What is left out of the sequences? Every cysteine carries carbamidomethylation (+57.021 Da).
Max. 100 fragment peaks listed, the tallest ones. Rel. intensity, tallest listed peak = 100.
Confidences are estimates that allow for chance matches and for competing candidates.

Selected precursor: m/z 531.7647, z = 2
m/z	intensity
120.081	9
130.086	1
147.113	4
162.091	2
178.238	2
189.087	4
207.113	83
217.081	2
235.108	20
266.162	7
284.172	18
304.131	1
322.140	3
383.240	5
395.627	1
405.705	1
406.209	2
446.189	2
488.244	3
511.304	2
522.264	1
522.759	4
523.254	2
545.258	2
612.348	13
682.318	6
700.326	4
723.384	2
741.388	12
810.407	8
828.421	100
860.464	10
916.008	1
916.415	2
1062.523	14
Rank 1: SFSETQVHK
Confidence: 99%
Modified residues: none | Elemental formula: C46H71N13O16 | Error: +0.6 ppm | Explained intensity: 91% | Bonds covered: 8 of 8 | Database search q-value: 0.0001 | Residues the ladder does not order: none
Ions assigned:
| m/z | ion |
|---|---|
| 828.421 | y7 |
| 207.113 | a2 |
| 235.108 | b2 |
| 284.172 | y2 |
| 1062.523 | parent |
| 612.348 | y5 |
| 741.388 | y6 |
| 120.081 | imm(F) |
| 810.407 | y7-H2O |
| 266.162 | y2-H2O |
| 383.240 | y3 |
| 147.113 | y1 |
| 522.759 | parent-H2O(2+) |
| 189.087 | internal SE-CO |
| 488.244 | y8(2+) |
| 322.140 | b3 |
| 523.254 | parent-NH3(2+) |
| 511.304 | y4 |
| 916.415 | b8 |
| 723.384 | y6-H2O |
| 217.081 | internal SE |
| 446.189 | internal SETQ |
| 405.705 | y7-H2O(2+) |
| 304.131 | b3-H2O |
| 130.086 | y1-NH3 |

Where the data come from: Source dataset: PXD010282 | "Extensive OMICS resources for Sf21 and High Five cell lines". The study covers Spodoptera frugiperda and Trichoplusia ni. Recorded for this sample: strain: High Five; material: cells; extract: tryptic peptides, high pH reversed-phase prefractionated; method: MaxQuant Andromeda peak list, HCD FTMS. enzyme=trypsin. These are deconvoluted peaks, so an ion of higher charge, the precursor included, can appear at its 1+ m/z.